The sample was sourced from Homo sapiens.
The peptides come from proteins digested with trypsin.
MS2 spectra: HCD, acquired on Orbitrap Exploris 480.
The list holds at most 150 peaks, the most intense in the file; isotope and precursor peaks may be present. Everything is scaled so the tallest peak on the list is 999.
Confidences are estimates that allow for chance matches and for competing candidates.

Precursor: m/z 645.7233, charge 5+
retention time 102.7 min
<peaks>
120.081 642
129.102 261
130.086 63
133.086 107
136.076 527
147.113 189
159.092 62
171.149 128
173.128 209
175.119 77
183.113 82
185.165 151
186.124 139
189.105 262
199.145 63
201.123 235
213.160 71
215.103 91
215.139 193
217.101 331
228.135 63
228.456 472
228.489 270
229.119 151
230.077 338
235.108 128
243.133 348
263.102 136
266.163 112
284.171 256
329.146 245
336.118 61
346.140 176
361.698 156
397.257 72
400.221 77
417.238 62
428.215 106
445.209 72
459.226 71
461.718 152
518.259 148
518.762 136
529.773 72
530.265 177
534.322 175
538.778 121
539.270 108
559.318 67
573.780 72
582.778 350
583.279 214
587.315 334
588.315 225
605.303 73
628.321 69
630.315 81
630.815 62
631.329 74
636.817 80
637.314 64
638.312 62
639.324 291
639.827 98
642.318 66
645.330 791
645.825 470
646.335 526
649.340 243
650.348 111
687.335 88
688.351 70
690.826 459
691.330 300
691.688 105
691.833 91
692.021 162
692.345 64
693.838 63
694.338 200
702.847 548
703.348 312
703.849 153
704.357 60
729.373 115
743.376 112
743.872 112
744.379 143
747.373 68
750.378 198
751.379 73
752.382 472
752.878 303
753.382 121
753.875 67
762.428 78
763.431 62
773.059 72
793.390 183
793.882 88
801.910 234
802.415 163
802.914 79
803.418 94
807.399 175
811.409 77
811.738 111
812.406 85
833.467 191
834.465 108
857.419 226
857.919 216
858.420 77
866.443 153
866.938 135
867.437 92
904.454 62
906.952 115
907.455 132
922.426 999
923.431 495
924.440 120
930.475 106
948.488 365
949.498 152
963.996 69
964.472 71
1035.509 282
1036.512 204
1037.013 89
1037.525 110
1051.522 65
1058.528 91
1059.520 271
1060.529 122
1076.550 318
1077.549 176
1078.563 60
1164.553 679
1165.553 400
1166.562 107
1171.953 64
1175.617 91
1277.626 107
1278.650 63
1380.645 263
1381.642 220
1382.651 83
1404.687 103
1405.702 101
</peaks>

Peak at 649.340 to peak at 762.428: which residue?
Spacing 113.088 -> leucine or isoleucine (L/I), residue mass 113.084.

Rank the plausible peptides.
SLRTEYGDLELCIEVVDNVQDAIDHIHK
ID confidence: near certain

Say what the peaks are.
y1 +K = 147.113 | y2 +H = 284.171 | y3 +I = 397.257 | y5 +DH = 649.340 | y6 +I = 762.428 | y7 +A = 833.467 | y7 2+ = 417.238 | y8 +D = 948.488 | y9 +Q = 1076.550 | y9 2+ = 538.778 | y10 +V = 1175.617 | y12 +DN = 1404.687 | y12 2+ = 702.847 | y13 2+ +V = 752.382 | y14 2+ +V = 801.910 | y15 2+ +E = 866.443 | y27 5+ = 628.321 | b2 +SL = 201.123 | b5 +RTE = 587.315 | b6 +Y = 750.378 | b7 +G = 807.399 | b8 +D = 922.426 | b8 2+ = 461.718 | b9 +L = 1035.509 | b9 2+ = 518.259 | b10 +E = 1164.553 | b10 2+ = 582.778 | b11 +L = 1277.626 | b11 2+ = 639.324 | b12 +C = 1380.645 | b12 2+ = 690.826 | b13 2+ +I = 747.373 | y1-H2O = 129.102 | y1-NH3 = 130.086 | y2-H2O = 266.163 | y5-H2O = 631.329 | y8-H2O = 930.475 | y9-H2O = 1058.528 | y9-NH3 = 1059.520 | y9-H2O 2+ = 529.773 | y9-NH3 2+ = 530.265 | y11-NH3 2+ = 636.817 | y12-H2O 2+ = 693.838 | y12-NH3 2+ = 694.338 | y13-H2O 2+ = 743.376 | b2-H2O = 183.113 | b10-H2O 2+ = 573.780 | b11-H2O 2+ = 630.315 | a2 = 173.128 | a5 = 559.318 | parent-NH3 5+ = 642.318 | VV-CO internal = 171.149 | LC-CO internal = 189.105 | VV internal = 199.145 | VD internal = 215.103 | LE-CO internal = 215.139 | LC internal = 217.101 | VQ internal = 228.135 | DL internal = 229.119 | DN internal = 230.077 | LE internal = 243.133 | VDN internal = 329.146 | YGD internal = 336.118 | ELC internal = 346.140 | VVDN internal = 428.215 | CIEV internal = 445.209 | LELC internal = 459.226 | Imm-Y = 136.076 | b9 2+ M+1 = 518.762 | b10 2+ M+1 = 583.279 | b5 M+1 = 588.315 | b11-H2O 2+ M+1 = 630.815 | y11-NH3 2+ M+1 = 637.314 | b11 2+ M+1 = 639.827 | y5 M+1 = 650.348 | b12 2+ M+1 = 691.330 | b12 2+ M+2 = 691.833 | y12 2+ M+1 = 703.348 | y12 2+ M+2 = 703.849 | y12 2+ M+3 = 704.357 | y13-H2O 2+ M+1 = 743.872 | y13-H2O 2+ M+2 = 744.379 | b6 M+1 = 751.379 | y13 2+ M+1 = 752.878 | y13 2+ M+2 = 753.382 | y6 M+1 = 763.431 | y14 2+ M+1 = 802.415 | y14 2+ M+2 = 802.914 | y14 2+ M+3 = 803.418 | y7 M+1 = 834.465 | y15 2+ M+1 = 866.938 | y15 2+ M+2 = 867.437 | b8 M+1 = 923.431 | b8 M+2 = 924.440 | y8 M+1 = 949.498 | b9 M+1 = 1036.512 | y9-NH3 M+1 = 1060.529 | y9 M+1 = 1077.549 | b10 M+1 = 1165.553 | b10 M+2 = 1166.562 | b12 M+1 = 1381.642 | b12 M+2 = 1382.651 | y12 M+1 = 1405.702